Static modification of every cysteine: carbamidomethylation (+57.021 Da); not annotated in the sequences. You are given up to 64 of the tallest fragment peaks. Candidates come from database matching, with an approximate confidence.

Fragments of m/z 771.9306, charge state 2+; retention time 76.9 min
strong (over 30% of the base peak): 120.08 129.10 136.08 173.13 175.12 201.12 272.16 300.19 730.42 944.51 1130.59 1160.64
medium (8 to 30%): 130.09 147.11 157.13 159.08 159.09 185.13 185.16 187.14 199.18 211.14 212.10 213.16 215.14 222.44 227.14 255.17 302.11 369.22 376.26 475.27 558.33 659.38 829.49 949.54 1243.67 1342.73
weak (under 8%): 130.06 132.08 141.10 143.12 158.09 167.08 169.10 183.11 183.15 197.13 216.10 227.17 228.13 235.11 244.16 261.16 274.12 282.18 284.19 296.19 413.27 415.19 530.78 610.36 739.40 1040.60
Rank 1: TVVLWDVATGQVVR
P(correct): 0.99
Mods: none
Precursor mass error: -6.4 ppm
Bonds covered: 9 of 13
Protein: WD repeat domain-containing protein 83 (Wdr83, Q9DAJ4)
Protein positions: 90-103
Taxon: Mus musculus
Observed mass: 1541.847 Da
Annotated peaks: y1 at 175.12; y5 at 558.33; y6 at 659.38; y7 at 730.42; y8 at 829.49; y9 at 944.51; y10 at 1130.59; y11 at 1243.67; y12 at 1342.73; b2 at 201.12; b3 at 300.19; b4 at 413.27; y1-NH3 at 158.09; b2-H2O at 183.11; b3-H2O at 282.18; a2 at 173.13; int. TG at 159.08; int. VL-CO at 185.16; int. VL at 213.16; int. QV at 228.13; int. VAT at 272.16; int. WD-CO at 274.12; int. WD at 302.11; int. LWD at 415.19; imm W at 159.09

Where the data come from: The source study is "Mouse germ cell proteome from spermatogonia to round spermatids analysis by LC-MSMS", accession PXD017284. Source species: Mus musculus. Sample conditions: material: male germ cells; fraction: fraction 4. Cleaved with trypsin. Instrument used: Q Exactive HF. Fragmentation used: HCD.